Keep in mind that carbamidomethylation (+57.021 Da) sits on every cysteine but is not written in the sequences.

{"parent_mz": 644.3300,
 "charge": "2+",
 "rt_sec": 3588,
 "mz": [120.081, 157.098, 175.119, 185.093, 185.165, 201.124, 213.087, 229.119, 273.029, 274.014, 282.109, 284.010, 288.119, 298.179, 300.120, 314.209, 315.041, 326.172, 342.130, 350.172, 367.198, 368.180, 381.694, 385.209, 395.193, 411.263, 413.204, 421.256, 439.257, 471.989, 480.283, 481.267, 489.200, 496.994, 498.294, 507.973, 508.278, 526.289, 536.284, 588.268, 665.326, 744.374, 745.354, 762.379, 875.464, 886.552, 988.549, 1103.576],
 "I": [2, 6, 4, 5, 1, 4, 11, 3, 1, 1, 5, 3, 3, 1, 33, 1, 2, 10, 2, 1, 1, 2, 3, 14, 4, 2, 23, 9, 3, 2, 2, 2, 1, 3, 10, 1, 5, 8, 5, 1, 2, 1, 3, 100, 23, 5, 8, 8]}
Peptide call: SPDLLPEDFVR
Chance of being right: 90%
Matched intensity: 90%
Marked peaks: y1 = 175.12, y3 = 421.26, y4 = 536.28, y5 = 665.33, y6 = 762.38, y6²⁺ = 381.69, y7 = 875.46, y8 = 988.55, y9 = 1103.58, b2 = 185.09, b3 = 300.12, b4 = 413.20, b5 = 526.29, y6-H2O = 744.37, y6-NH3 = 745.35, b3-H2O = 282.11, b4-H2O = 395.19, b5-H2O = 508.28, a2 = 157.10, a4 = 385.21, a5 = 498.29, int. DL-CO = 201.12, int. PD = 213.09, int. DL = 229.12, int. PDL = 326.17, int. PED = 342.13, int. PDLL = 439.26, int. PEDF = 489.20, int. PEDFV = 588.27, imm(F) = 120.08

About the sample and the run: Biological source: Homo sapiens. Fragmentation mode: HCD.